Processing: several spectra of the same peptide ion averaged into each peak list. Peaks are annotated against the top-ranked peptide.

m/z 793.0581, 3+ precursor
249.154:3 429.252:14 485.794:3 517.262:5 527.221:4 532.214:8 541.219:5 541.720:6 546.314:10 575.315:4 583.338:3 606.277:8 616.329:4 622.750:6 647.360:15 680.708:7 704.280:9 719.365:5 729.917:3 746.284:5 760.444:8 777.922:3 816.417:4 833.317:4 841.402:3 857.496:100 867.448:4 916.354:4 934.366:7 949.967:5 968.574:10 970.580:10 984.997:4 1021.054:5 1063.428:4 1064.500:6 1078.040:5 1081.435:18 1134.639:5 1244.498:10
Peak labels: 429.252 y9++; 485.794 y10++; 546.314 y6; 583.338 int PLTGIT; 647.360 y7; 746.284 b7; 760.444 y8; 816.417 y15++; 833.317 b8; 857.496 y9; 916.354 b9-H2O; 934.366 b9; 970.580 y10; 1063.428 b10-H2O; 1081.435 b10; 1244.498 b11
Sequences that fit:
- SPSDDPFSTFYYLPLTGITAGK, probability 90%
Modifications: none
Calculated monoisotopic mass: 2376.1525 Da

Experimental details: This sample is of Zea mays origin. Fragmentation by CID.